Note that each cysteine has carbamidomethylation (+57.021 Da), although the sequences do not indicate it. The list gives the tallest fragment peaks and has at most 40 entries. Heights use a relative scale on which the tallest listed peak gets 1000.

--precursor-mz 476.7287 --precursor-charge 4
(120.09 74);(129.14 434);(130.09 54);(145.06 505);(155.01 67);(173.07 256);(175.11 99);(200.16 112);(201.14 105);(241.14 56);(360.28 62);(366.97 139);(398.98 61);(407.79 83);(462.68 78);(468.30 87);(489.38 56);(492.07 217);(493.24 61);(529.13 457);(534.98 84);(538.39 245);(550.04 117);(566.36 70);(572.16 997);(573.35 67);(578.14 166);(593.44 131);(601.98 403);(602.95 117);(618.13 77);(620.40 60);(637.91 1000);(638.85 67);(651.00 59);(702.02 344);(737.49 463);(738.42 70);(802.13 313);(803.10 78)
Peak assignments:
637.91 y10++
145.06 a2
737.49 y12++
601.98 y15+++ or y9++
702.02 y11++
802.13 y13++
173.07 b2
538.39 y8++
492.07 y12+++
593.44 y9-H2O++
175.11 y1
468.30 y11+++
534.98 y13+++
618.13 y5
155.01 b2-H2O
360.28 y3
489.38 y4
Rank 1: TAEEAKAQWRDEENAR
How sure: 99%
Monoisotopic mass: 1902.8820 Da | Mass error: +1.9 ppm | Explained intensity: 55% | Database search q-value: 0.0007 | Precursor neutral mass: 1902.886 Da

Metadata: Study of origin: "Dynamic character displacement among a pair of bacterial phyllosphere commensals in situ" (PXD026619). Species listed for the study: Rhizobium sp. Leaf68 and Sphingomonas sp. Leaf257. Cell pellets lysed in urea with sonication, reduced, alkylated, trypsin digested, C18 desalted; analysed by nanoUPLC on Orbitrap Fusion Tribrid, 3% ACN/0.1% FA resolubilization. Enzyme used for proteolysis: trypsin. Note that the data were acquired on Orbitrap Fusion with HCD fragmentation. Fragments were measured at unit resolution, so match them within 0.5 m/z.